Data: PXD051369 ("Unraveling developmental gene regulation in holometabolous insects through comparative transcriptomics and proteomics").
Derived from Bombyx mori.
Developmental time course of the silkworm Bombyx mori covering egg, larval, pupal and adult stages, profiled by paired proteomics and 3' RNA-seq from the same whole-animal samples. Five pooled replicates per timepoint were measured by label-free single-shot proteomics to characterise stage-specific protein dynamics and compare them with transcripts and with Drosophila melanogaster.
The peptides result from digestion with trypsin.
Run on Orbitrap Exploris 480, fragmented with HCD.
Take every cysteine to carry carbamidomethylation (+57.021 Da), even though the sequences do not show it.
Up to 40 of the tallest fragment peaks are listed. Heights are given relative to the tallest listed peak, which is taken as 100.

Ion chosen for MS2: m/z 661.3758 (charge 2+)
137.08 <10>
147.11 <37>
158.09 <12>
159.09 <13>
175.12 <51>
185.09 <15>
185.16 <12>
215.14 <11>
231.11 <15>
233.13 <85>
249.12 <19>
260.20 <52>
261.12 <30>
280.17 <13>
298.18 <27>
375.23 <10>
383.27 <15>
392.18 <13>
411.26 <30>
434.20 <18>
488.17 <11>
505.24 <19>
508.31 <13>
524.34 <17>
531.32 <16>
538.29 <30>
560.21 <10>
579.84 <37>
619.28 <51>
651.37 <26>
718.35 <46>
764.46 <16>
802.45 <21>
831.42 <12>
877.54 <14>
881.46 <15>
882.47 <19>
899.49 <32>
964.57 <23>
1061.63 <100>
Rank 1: YPPSLIIYDLK (confident)
Modified residues: none
Error: +3.1 ppm
Bond coverage: 10 of 10
Precursor neutral mass: 1320.737 Da
Order taken from the database: none
Fragment annotation:
137.08 <10> [?]
147.11 <37> [y1]
158.09 <12> [?]
159.09 <13> [?]
175.12 <51> [?]
185.09 <15> [internal-PS]
185.16 <12> [?]
215.14 <11> [?]
231.11 <15> [?]
233.13 <85> [a2]
249.12 <19> [?]
260.20 <52> [y2]
261.12 <30> [b2]
280.17 <13> [internal-PSL-H2O]
298.18 <27> [internal-PSL]
375.23 <10> [y3]
383.27 <15> [?]
392.18 <13> [internal-IYD]
411.26 <30> [internal-PSLI]
434.20 <18> [?]
488.17 <11> [?]
505.24 <19> [?]
508.31 <13> [internal-PPSLI]
524.34 <17> [internal-PSLII]
531.32 <16> [y9++]
538.29 <30> [y4]
560.21 <10> [?]
579.84 <37> [y10++]
619.28 <51> [?]
651.37 <26> [y5]
718.35 <46> [?]
764.46 <16> [y6]
802.45 <21> [?]
831.42 <12> [?]
877.54 <14> [y7]
881.46 <15> [?]
882.47 <19> [?]
899.49 <32> [?]
964.57 <23> [y8]
1061.63 <100> [y9]
Likely co-fragmented peptide: EFNDALELDTIVNASGDR [z=3] - y1 175.12, y4 434.20, y5 505.24, y6 619.28, y7 718.35